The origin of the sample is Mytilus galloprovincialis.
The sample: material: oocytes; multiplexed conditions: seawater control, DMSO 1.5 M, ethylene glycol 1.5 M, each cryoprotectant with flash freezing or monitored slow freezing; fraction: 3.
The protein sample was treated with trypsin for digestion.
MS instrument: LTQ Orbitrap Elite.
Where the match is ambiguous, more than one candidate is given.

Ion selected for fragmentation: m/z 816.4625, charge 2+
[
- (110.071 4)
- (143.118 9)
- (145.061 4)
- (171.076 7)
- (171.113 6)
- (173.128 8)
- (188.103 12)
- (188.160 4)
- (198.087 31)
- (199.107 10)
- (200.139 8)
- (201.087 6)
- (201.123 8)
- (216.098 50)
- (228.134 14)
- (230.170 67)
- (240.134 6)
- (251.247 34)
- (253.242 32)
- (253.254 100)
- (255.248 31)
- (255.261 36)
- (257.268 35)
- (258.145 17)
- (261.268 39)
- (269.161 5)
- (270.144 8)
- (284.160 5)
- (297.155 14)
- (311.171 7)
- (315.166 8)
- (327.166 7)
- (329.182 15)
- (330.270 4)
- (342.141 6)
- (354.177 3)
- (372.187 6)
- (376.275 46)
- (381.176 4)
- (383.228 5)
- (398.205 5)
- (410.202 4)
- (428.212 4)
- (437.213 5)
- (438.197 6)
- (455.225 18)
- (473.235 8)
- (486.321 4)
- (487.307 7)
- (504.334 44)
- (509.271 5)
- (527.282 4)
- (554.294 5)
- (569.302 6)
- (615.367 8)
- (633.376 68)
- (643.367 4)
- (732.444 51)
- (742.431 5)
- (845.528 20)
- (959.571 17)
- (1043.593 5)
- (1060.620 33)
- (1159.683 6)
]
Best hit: SGINTVTNLVEQK[+229.1629]
Probability correct: 99%
Molecular formula: C67[13C]4H123N18[15N]O24 | Matched intensity: 46% | Backbone bonds with an ion: 11 of 12 | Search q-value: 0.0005 | Source protein: 60S ribosomal protein L7a (MGAL_10B087486, A0A8B6FKT0) | Taxon: Mytilus galloprovincialis | Precursor neutral mass: 1630.910 Da | Order not fixed by the main ion series: S1-G2
Fragment annotation: y3 at 633.38, whole tag at 230.17, y4 at 732.44, y1 at 376.28, y2 at 504.33, y7 at 1060.62, y5 at 845.53, b5-H2O at 455.23, b3 at 258.15, y6 at 959.57, INT internal at 329.18, NTV-H2O internal at 297.16, b5 at 473.24, NTV internal at 315.17, y3-H2O at 615.37, INT-H2O internal at 311.17, y2-NH3 at 487.31, y8 at 1159.68, b4 at 372.19, b3-H2O at 240.13, y7-NH3 at 1043.59, b6-H2O at 554.29, b2 at 145.06, y2-H2O at 486.32, b4-H2O at 354.18